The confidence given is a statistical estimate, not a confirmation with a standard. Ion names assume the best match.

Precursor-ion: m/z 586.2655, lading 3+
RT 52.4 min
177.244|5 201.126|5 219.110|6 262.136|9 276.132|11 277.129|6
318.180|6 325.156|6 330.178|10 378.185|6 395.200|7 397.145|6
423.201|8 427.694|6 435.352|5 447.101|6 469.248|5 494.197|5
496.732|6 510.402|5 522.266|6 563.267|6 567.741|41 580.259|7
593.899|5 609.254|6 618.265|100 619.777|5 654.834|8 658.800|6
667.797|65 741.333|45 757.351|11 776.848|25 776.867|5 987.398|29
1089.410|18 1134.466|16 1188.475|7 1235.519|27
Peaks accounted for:
y2	262.14
y5	563.27
y6	757.35
y8	987.40
y8²⁺	494.20
y9	1134.47
y9²⁺	567.74
y10	1235.52
y10²⁺	618.27
y11²⁺	667.80
y12²⁺	741.33
y13²⁺	776.85
b3	276.13
b4	423.20
b5	522.27
y7-H2O²⁺	427.69
y10-H2O²⁺	609.25
y11-H2O²⁺	658.80
parent-H2O³⁺	580.26
int(AFV)	318.18
int(H(cam)DS)	397.15
Call: GFAFVTFDDH(cam)DSVDK (0.85)
PTMs: carbamidomethylation on H10
Calculated monoisotopic mass: 1755.7740 Da
Mass error: +0.4 ppm
Matched intensity: 78%
Measured neutral mass: 1755.775 Da
Residues the ladder does not order: G1-F2, D11-V13, D14-K15

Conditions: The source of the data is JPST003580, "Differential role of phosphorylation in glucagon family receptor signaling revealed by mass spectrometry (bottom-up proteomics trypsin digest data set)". This one is from Homo sapiens. Recorded for this sample: strain: FreeStyle 293-F; material: cells; treatment: biotinylated GCGR antagonist; dose: 1 µM; time: 10 min. The digest was prepared with trypsin.